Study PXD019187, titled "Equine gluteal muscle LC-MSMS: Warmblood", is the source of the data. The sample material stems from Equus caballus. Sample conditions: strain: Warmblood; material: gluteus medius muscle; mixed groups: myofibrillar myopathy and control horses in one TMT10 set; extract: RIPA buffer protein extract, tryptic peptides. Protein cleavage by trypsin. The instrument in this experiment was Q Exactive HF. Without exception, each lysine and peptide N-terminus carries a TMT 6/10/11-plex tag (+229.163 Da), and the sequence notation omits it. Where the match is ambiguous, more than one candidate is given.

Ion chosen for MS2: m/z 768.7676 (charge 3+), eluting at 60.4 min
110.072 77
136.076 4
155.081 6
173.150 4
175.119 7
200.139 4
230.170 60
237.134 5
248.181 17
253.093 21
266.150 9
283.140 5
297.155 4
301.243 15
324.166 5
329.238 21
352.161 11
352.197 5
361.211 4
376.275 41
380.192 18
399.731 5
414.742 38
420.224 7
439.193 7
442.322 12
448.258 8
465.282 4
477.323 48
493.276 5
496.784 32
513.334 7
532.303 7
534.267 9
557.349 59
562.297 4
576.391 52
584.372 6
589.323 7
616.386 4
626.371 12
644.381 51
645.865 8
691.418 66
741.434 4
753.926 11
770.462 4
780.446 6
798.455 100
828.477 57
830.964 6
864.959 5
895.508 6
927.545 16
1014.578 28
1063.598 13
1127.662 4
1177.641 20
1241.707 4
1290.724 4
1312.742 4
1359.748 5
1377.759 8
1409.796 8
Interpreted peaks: 376.275 y1 +K, 477.323 y2 +T, 576.391 y3 +V, 691.418 y4 +D, 828.477 y5 +H, 414.742 y5++, 927.545 y6 +V, 1014.578 y7 +S, 1127.662 y8 +I, 1241.707 y9 +N, 1312.742 y10 +A, 1409.796 y11 +P, 753.926 y12++ +P, 830.964 y14++ +PG, 329.238 b1 +V, 442.322 b2 +L, 557.349 b3 +D, 644.381 b4 +S, 741.434 b5 +P, 798.455 b6 +G, 895.508 b7 +P, 1063.598 b9 +PA, 1177.641 b10 +N, 1290.724 b11 +I, 1377.759 b12 +S, 864.959 b15++ +VHD, 626.371 b4-H2O, 780.446 b6-H2O, 1359.748 b12-H2O, 301.243 a1, 616.386 a4, 770.462 a6, 155.081 PG internal, 237.134 VH internal, 253.093 HD internal, 266.150 PPA internal, 283.140 PAN internal, 324.166 SVH internal, 352.161 VHD internal, 380.192 PPAN internal, 420.224 PGPPA internal, 439.193 SVHD internal, 493.276 PPANI internal, 534.267 PGPPAN internal, 110.072 imm H, 230.170 whole tag
Match: VLDSPGPPANISVHDVTK (prob. 99%)
Molecular formula: C97[13C]8H172N24[15N]2O31; Matched intensity: 88%; Backbone bonds with an ion: 17 of 17; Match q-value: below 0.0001